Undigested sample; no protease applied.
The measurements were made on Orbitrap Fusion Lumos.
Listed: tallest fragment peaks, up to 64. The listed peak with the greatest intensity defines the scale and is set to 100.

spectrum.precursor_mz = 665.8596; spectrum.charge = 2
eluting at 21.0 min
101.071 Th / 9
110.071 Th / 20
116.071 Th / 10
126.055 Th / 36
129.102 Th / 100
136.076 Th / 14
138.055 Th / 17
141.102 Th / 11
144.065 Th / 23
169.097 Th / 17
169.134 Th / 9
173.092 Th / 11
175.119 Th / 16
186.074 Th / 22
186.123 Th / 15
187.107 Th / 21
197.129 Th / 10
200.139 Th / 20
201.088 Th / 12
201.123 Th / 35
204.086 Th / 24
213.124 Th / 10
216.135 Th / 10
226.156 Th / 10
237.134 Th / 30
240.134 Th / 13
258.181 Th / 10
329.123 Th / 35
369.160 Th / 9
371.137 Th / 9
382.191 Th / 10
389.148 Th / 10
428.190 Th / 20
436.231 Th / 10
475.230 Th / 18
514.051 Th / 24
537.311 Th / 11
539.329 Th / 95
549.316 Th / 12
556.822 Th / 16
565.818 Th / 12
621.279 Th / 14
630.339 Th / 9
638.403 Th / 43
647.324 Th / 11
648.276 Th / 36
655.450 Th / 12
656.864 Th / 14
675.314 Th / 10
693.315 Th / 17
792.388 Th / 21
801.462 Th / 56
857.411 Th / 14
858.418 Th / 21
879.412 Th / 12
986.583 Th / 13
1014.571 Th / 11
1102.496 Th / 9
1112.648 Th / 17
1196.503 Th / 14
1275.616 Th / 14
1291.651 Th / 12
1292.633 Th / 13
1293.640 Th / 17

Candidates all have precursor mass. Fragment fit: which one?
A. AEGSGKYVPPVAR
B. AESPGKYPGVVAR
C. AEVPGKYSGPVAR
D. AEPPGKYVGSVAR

Selected: A, AEGSGKYVPPVAR. The b and y ions that match come to 11 for A, 4 for B, 4 for C and 4 for D.

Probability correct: 99%
Fragment assignments:
m/z 175.119: y1+ +R
m/z 539.329: y5+
m/z 638.403: y6+ +V
m/z 801.462: y7+ +Y
m/z 986.583: y9+ +GK
m/z 537.311: y10++ +S
m/z 565.818: y11++ +G
m/z 630.339: y12++ +E
m/z 201.088: b2+ +AE
m/z 693.315: b7+
m/z 792.388: b8+ +V
m/z 556.822: y11-H2O++
m/z 675.314: b7-H2O+
m/z 173.092: a2+
m/z 136.076: imm Y